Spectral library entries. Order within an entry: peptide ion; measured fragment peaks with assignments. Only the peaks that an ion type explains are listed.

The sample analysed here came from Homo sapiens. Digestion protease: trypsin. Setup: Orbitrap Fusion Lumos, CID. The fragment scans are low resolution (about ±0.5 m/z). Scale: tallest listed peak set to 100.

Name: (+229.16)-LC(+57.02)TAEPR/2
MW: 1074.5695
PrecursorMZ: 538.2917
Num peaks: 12
175.14 5 y1
254.14 3 y2-H2O
255.21 4 y2-NH3
272.15 50 y2
343.25 1 b1
529.40 4 parent-H2O 2+
604.35 1 b3
675.45 5 b4
733.30 3 y6
776.43 6 a5
804.40 100 b5
805.41 5 b5 13C
How sure: confident